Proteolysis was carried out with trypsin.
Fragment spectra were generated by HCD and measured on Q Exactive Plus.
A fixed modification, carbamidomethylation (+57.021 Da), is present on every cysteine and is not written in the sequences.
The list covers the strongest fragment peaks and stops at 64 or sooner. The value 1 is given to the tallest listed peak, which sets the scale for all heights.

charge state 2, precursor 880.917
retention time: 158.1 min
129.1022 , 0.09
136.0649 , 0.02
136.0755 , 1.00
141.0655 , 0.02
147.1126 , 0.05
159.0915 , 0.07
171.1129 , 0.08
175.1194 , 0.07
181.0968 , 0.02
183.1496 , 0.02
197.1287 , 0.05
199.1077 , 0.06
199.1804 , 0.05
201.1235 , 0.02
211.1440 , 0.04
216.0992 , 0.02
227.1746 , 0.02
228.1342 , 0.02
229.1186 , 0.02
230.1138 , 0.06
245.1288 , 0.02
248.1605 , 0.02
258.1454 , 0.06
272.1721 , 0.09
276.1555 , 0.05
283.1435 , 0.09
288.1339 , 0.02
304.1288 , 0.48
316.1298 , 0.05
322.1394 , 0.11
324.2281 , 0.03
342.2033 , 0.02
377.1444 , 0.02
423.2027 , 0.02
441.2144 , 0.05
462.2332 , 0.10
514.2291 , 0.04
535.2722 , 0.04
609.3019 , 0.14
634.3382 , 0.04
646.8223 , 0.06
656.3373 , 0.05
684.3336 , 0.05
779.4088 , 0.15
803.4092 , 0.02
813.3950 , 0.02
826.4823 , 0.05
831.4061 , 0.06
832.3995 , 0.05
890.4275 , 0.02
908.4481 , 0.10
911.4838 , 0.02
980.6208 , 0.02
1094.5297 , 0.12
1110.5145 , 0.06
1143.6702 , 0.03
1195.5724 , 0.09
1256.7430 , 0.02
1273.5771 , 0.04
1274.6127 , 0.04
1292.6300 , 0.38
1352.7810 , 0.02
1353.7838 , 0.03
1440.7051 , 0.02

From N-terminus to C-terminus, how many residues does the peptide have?
The peptide has 14 residues.

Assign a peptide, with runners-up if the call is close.
GTYFPTWEGLFWEK, 99%

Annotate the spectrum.
147.1126,y(1)
276.1555,y(2)
462.2332,y(3)
609.3019,y(4)
779.4088,y(6)
908.4481,y(7)
1094.5297,y(8)
1195.5724,y(9)
1292.6300,y(10)
646.8223,y(10)++
322.1394,b(3)
129.1022,y(1)-H2O
258.1454,y(2)-H2O
1274.6127,y(10)-H2O
141.0655,b(2)-H2O
304.1288,b(3)-H2O
171.1129,internal GL
181.0968,internal PT-H2O
199.1077,internal PT
245.1288,internal FP
288.1339,internal TW
316.1298,internal WE
514.2291,internal PTWE
684.3336,internal PTWEGL
136.0755,Imm-Y
159.0915,Imm-W

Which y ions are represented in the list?
y1, y2, y3, y4, y6, y7, y8, y9 and y10.

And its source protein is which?
Pre-mRNA-processing-splicing factor 8 (Prpf8, Q99PV0), residues 1492 to 1505.